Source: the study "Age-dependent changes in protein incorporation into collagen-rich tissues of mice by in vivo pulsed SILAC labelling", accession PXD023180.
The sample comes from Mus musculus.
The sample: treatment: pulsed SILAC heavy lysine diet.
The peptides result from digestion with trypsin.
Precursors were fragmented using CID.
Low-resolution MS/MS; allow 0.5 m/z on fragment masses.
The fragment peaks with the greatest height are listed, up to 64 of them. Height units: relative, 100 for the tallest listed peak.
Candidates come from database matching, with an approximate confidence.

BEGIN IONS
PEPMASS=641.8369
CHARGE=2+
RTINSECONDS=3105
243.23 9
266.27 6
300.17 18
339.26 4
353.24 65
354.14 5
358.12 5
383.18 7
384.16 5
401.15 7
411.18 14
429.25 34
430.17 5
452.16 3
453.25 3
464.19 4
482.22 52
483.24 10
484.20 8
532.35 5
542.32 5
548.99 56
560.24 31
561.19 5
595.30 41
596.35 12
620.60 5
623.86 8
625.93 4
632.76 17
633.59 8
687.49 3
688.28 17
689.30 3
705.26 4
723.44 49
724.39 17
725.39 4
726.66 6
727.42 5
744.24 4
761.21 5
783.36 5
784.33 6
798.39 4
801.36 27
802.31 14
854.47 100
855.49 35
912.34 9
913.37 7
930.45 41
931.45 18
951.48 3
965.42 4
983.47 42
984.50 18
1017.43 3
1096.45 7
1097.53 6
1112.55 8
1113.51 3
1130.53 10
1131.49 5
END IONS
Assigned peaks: 266.27 is y2 +LK[Label:13C(6)] | 353.24 is y3 +S | 482.22 is y4 +E | 595.30 is y5 +I | 723.44 is y6 +Q | 854.47 is y7 +M | 983.47 is y8 +E | 548.99 is y9^2 +L | 300.17 is b3 +ADL | 429.25 is b4 +E | 560.24 is b5 +M | 688.28 is b6 +Q | 801.36 is b7 +I | 930.45 is b8 +E | 1017.43 is b9 +S | 1130.53 is b10 +L | 464.19 is y4-H2O | 965.42 is y8-H2O | 411.18 is b4-H2O | 542.32 is b5-H2O | 783.36 is b7-H2O | 784.33 is b7-NH3 | 912.34 is b8-H2O | 1112.55 is b10-H2O | 401.15 is a4 | 632.76 is parent-H2O^2 | 354.14 is y3 M+1 | 430.17 is b4 M+1 | 483.24 is y4 M+1 | 561.19 is b5 M+1 | 596.35 is y5 M+1 | 689.30 is b6 M+1 | 724.39 is y6 M+1 | 802.31 is b7 M+1 | 855.49 is y7 M+1 | 931.45 is b8 M+1 | 984.50 is y8 M+1 | 1131.49 is b10 M+1
Call: ADLEMQIESLK[Label:13C(6)] (0.99)
Modifications: a heavy SILAC label on K11 | Molecular formula: C48[13C]6H93N13O20S | Matched intensity: 85% | Bond coverage: 9 of 10